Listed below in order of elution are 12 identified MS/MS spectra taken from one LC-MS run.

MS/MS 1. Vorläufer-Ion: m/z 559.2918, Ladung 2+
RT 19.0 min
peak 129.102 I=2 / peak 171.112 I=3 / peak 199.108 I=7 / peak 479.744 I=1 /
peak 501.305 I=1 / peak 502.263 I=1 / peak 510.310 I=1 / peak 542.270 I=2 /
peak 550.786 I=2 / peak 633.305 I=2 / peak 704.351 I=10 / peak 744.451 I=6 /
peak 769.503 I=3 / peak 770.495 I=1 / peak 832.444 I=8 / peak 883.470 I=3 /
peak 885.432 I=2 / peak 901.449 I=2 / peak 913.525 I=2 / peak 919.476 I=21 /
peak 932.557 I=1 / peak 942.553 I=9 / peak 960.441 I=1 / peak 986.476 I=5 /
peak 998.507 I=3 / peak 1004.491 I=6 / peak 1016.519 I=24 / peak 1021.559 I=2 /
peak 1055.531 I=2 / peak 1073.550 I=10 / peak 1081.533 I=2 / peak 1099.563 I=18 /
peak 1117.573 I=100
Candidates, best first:
* TPSKARNQCL | 0.99
Modifications: none; Order not shown by the fragments: R6-Q8
Annotated peaks: a2 171.112; b2 199.108; p-NH3++ 550.786; y5 633.305; y6 704.351; y7 832.444; b8 883.470; y8 919.476; b9 986.476; y9-H2O 998.507; y9 1016.519; p 1117.573

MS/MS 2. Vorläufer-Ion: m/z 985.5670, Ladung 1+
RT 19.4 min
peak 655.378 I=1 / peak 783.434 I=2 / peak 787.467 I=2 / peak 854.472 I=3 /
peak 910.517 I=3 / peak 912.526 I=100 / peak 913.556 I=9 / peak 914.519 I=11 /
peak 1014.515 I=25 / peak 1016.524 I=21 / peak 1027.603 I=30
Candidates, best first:
* TPKEKAQAL | 0.90
Modifications: none; Order not shown by the fragments: T1-P2, K3-A6
Annotated peaks: b6 655.378; b7 783.434; y7 787.467; b8 854.472

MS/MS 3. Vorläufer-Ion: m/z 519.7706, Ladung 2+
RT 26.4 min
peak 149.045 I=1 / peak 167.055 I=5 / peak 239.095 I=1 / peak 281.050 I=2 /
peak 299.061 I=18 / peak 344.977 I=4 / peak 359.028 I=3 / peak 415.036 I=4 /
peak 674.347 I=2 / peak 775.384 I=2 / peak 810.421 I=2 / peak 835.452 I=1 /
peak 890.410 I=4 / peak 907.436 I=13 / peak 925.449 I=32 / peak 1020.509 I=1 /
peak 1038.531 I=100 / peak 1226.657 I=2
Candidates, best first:
* [-17.0265]-QPRPRSSDL | 0.90
Modifications: cyclisation to pyroglutamate on the N-terminus; Order not shown by the fragments: Q1-R3, P4-D8
Annotated peaks: y6 674.347; b7-NH3 775.384; b8-NH3 890.410; b8 907.436; p 1038.531

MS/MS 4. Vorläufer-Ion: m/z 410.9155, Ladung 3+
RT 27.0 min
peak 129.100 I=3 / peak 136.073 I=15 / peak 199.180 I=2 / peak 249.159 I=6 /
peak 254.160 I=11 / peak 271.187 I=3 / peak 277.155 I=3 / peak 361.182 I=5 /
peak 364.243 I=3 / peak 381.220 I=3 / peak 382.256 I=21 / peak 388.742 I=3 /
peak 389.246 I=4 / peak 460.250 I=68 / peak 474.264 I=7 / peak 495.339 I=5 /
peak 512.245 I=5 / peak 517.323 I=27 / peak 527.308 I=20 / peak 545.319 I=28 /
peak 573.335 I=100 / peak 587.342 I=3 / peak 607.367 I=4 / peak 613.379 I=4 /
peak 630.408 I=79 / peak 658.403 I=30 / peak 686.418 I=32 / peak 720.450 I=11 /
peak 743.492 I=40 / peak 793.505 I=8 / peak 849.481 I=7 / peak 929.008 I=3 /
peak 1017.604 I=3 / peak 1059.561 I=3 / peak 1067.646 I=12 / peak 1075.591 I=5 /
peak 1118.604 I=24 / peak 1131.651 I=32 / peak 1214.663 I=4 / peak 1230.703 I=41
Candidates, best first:
* RPKYLLGREV | 0.99
Modifications: none; Order not shown by the fragments: R1-P2, G7-V10
Annotated peaks: imm(Y) 136.073; int YL-CO 249.159; b2 254.160; int YL 277.155; b3-H2O 364.243; b3 382.256; y4 460.250; a4 517.323; b4-H2O 527.308; b4 545.319; y5 573.335; a5 630.408; b5 658.403; y6 686.418; y7 849.481

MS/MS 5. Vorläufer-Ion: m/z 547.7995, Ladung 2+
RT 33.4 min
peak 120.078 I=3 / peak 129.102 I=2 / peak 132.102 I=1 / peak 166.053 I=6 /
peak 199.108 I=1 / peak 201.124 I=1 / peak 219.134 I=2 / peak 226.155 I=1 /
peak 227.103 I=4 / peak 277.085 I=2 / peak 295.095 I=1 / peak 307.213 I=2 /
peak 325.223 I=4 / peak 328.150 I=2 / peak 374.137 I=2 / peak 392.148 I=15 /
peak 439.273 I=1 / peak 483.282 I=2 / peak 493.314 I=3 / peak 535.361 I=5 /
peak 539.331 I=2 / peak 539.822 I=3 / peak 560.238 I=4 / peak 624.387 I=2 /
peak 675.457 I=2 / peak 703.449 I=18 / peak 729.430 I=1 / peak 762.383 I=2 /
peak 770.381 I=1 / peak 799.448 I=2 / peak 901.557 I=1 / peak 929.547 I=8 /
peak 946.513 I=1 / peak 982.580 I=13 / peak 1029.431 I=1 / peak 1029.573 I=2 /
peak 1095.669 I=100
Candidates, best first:
* KPVPLPAPEM[+15.9949] | 0.99
Modifications: oxidation on M10; Order not shown by the fragments: K1-P2, P4-L5, P6-A7
Annotated peaks: y1 166.053; b2 226.155; y2-H2O 277.085; y2 295.095; b3-H2O 307.213; b3 325.223; y3-CH4SO 328.150; y3-H2O 374.137; y3 392.148; b5 535.361; y5 560.238; a7 675.457; b7 703.449; y7 770.381; b9 929.547

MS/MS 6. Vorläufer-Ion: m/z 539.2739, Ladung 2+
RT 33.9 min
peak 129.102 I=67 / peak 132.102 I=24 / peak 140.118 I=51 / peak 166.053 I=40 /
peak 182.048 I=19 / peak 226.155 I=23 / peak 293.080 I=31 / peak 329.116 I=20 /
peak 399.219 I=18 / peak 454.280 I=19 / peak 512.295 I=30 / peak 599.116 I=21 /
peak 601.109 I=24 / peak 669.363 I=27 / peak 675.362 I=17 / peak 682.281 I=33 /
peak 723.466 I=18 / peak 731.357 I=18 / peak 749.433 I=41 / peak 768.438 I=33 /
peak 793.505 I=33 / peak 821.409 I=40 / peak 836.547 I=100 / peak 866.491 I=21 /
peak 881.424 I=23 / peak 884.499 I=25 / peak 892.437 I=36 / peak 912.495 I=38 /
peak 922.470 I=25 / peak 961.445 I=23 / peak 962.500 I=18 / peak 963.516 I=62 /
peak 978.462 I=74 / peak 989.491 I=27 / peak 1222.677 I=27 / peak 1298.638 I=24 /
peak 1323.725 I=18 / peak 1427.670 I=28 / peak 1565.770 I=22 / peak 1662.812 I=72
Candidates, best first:
* SPRLPPTYM[+15.9949] | 0.90
Modifications: oxidation on M9; Order not shown by the fragments: S1-L4, P5-T7
Annotated peaks: y1 166.053; y2 329.116; b4 454.280; b7 749.433; a8 884.499; b8 912.495

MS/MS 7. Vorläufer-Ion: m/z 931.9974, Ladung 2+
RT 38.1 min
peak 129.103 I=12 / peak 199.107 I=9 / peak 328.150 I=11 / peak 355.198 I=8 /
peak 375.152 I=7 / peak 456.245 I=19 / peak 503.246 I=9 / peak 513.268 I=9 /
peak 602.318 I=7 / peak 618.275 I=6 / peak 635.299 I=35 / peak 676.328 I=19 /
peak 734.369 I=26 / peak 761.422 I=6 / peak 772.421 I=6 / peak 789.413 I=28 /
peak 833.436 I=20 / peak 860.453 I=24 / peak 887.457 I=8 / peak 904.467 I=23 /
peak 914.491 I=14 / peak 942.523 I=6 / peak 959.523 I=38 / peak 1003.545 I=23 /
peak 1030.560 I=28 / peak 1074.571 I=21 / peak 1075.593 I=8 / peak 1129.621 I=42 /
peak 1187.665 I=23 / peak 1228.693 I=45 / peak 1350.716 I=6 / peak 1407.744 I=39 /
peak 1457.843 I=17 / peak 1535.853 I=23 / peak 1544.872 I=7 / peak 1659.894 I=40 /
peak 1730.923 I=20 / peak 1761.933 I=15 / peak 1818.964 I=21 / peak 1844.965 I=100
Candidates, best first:
* TPEKGYLAVAVVKTSDAN | 0.99
Modifications: none; Order not shown by the fragments: K13-T14
Annotated peaks: b2 199.107; b3 328.150; int PEK 355.198; int TSDA 375.152; b4 456.245; b5 513.268; y6-NH3 618.275; y6 635.299; b6 676.328; y7 734.369; a7 761.422; b7 789.413; y8 833.436; b8 860.453; y9-NH3 887.457; y9 904.467; b9 959.523; y10 1003.545; b10 1030.560; y11 1074.571; b11 1129.621; y12 1187.665; b12 1228.693; y13 1350.716; y14 1407.744; b14 1457.843; y15 1535.853; b15 1544.872; b16 1659.894; b17 1730.923; y17 1761.933

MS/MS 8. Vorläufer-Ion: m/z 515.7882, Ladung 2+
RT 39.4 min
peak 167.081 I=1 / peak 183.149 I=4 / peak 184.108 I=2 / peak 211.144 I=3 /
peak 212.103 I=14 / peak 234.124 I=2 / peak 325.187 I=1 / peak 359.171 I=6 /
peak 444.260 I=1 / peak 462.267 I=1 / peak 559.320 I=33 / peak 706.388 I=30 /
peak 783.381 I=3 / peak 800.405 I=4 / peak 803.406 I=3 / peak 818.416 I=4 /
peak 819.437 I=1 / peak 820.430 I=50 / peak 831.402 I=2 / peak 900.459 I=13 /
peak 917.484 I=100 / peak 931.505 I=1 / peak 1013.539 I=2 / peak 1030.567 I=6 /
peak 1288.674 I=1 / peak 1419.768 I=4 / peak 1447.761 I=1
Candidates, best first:
* IPNFPRSTV | 0.99
Modifications: none; Order not shown by the fragments: R6-V9
Annotated peaks: a2 183.149; int PN-CO 184.108; b2 211.144; int PN 212.103; b3 325.187; int PNF 359.171; y4-H2O 444.260; y4 462.267; y5 559.320; y6 706.388; y7-NH3 803.406; y7 820.430; y8-NH3 900.459; y8 917.484; p 1030.567

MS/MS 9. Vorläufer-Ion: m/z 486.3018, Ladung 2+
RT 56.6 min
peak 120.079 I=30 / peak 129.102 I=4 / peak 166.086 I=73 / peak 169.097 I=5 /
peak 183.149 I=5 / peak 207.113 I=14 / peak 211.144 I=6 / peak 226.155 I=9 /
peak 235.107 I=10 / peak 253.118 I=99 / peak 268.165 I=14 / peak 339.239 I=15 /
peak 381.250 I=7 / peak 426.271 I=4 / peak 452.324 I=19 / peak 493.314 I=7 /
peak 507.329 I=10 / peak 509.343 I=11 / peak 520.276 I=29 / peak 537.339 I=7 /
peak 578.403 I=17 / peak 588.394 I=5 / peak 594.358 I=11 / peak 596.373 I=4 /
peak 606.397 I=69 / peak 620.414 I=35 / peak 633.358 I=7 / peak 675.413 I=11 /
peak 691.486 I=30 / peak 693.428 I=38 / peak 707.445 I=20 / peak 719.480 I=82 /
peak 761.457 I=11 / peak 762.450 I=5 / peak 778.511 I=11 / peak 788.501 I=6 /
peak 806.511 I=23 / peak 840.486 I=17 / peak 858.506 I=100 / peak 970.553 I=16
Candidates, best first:
* IPKLPAVSF | 0.99
Modifications: none; Order not shown by the fragments: P5-A6
Annotated peaks: imm(F) 120.079; y1 166.086; int PA 169.097; a2 183.149; b2 211.144; int PK 226.155; y2-H2O 235.107; y2 253.118; int PAV 268.165; b3 339.239; int LPAV 381.250; b4 452.324; int PKLPA 507.329; y5 520.276; int PKLPAV 606.397; b6 620.414; y6 633.358; a7 691.486; b7 719.480; y7 761.457; b8-H2O 788.501; b8 806.511; y8 858.506

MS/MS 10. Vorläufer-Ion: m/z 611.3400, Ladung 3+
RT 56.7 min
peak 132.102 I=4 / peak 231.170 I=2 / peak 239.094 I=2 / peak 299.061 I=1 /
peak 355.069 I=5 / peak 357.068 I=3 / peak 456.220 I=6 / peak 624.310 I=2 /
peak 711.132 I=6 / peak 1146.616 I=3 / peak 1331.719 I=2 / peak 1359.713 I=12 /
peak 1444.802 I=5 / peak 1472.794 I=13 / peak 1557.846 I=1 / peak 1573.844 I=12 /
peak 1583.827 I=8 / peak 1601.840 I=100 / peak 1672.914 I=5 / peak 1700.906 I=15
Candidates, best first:
* SPRDPAHTVREIIEVL | 0.90
Modifications: none; Order not shown by the fragments: S1-D4, P5-A6, H7-I12
Annotated peaks: y1 132.102; y2 231.170; b4 456.220; b6 624.310; a12 1331.719; b12 1359.713; a13 1444.802; b13 1472.794; a14 1573.844; b14-H2O 1583.827; b14 1601.840; a15 1672.914; b15 1700.906

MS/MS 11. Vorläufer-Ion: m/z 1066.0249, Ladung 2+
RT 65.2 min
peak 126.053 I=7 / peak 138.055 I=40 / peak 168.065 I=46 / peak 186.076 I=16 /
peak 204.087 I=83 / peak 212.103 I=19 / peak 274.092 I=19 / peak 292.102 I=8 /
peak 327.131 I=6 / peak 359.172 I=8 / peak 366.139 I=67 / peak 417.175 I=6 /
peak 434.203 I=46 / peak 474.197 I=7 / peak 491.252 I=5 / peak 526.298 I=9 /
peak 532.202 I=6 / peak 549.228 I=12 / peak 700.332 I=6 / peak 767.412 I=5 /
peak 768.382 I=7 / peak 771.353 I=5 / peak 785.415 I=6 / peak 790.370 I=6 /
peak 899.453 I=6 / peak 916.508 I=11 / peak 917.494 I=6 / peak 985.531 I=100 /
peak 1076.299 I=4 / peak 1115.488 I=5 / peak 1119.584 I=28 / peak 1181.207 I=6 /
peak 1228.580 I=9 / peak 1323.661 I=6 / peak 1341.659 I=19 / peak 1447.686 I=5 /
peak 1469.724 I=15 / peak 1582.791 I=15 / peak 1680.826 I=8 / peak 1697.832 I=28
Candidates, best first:
* NQKDDVAQTDLLQIDPNFG | 0.90
Modifications: none; Order not shown by the fragments: N1-V6, Q8-D10, P16-G19
Annotated peaks: int DPN 327.131; int PNF 359.172; y4-NH3 417.175; y4 434.203; int DPNF 474.197; y5-NH3 532.202; y5 549.228; b6 700.332; b7 771.353; y7 790.370; b10 1115.488; b11 1228.580; b12-H2O 1323.661; b12 1341.659; b13 1469.724; b14 1582.791; b15-NH3 1680.826; b15 1697.832

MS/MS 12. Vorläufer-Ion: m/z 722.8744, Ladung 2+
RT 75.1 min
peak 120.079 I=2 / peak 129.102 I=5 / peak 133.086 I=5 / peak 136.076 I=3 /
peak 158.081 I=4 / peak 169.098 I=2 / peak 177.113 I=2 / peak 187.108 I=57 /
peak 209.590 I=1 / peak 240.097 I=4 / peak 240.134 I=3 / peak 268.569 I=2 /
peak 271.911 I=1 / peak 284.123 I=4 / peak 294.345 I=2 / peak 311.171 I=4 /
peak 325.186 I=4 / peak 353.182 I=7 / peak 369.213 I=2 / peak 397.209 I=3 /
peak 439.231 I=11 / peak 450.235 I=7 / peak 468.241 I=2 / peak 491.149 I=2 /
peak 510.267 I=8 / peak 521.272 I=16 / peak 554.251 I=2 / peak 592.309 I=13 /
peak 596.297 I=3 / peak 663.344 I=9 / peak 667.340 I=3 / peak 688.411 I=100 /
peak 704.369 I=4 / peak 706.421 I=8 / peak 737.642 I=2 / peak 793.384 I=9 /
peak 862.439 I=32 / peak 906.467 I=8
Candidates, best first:
* [-17.0265]-QQLPAAAQAPDALPA | 0.99
Modifications: cyclisation to pyroglutamate on the N-terminus; Order not shown by the fragments: Q1-Q2, Q8-A9, P10-L13, P14-A15
Annotated peaks: y2-H2O 169.098; y2 187.108; b2 240.097; int PAA 240.134; int APD 284.123; int PAAA 311.171; a3 325.186; b3 353.182; int PDAL 397.209; int PAAAQ 439.231; b4 450.235; y5-H2O 468.241; int PAAAQA 510.267; b5 521.272; b6 592.309; b7 663.344; b9 862.439; y10-H2O 906.467

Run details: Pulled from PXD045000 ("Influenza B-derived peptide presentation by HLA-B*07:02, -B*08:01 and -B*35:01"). Organism of origin: Homo sapiens. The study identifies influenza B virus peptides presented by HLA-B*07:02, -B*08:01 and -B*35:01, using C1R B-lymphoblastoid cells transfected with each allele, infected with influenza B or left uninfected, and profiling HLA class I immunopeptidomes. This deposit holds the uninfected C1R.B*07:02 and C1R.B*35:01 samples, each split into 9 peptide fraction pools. Experimental condition: strain: C1R.B*07:02; material: B-lymphoblastoid cells; genotype: transfected with HLA-B*07:02; treatment: uninfected; extract: HLA class I peptides immunopurified with W6/32 antibody; fraction: pool 6. The analysis was done without digesting the sample with a protease. Mass spectrometer used: Q Exactive.